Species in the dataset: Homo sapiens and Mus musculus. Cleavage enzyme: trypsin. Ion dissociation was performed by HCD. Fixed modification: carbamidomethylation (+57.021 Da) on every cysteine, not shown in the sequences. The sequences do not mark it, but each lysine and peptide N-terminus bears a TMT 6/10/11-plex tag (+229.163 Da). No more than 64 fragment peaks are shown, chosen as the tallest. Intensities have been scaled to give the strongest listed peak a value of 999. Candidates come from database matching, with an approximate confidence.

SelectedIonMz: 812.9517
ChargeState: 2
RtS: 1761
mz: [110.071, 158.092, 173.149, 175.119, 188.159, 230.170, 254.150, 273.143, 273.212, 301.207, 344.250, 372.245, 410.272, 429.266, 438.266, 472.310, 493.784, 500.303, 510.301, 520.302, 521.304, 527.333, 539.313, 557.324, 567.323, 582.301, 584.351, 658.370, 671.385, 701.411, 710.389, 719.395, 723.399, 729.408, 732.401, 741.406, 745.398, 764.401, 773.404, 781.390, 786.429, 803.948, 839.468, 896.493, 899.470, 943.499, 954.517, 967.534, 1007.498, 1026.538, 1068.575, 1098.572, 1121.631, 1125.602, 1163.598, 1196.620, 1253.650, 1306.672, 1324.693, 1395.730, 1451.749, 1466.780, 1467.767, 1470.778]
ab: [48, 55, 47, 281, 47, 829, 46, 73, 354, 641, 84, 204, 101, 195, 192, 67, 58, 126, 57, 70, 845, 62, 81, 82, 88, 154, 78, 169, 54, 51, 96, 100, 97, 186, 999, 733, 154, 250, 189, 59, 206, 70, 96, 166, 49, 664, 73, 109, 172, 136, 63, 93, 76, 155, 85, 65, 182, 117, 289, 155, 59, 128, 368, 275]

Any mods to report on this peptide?
The answer is no.

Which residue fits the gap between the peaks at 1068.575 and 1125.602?
The match is glycine (G): gap 57.027, residue mass 57.021.

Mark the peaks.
{"230.170": "whole tag", "301.207": "b1", "273.212": "a1", "1324.693": "y16", "175.119": "y1", "786.429": "b8", "372.245": "b2", "429.266": "b3", "729.408": "b7", "1253.650": "y15", "658.370": "b6", "896.493": "y10", "1125.602": "y13", "500.303": "b4", "1306.672": "y16-H2O", "967.534": "y11", "839.468": "y9", "1098.572": "b12", "567.323": "y6-NH3", "344.250": "a2", "557.324": "b5", "539.313": "b5-H2O", "584.351": "y6", "954.517": "b10", "803.948": "prec-H2O 2+", "472.310": "a4", "1068.575": "y12", "527.333": "y5", "510.301": "y5-NH3", "158.092": "y1-NH3", "671.385": "y7", "701.411": "a7", "254.150": "int. PGV"}

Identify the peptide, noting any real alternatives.
AAGAGTAGPASGPGVVR
Match confidence: near certain

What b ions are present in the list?
b1, b2, b3, b4, b5, b6, b7, b8, b10 and b12.

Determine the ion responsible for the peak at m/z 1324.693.
At m/z 1324.693 the ion is y16, which denotes the last 16 residues (AGAGTAGPASGPGVVR), charge 1+.

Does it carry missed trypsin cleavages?
None were missed.

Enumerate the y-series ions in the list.
y1, y5, y6, y7, y9, y10, y11, y12, y13, y15 and y16.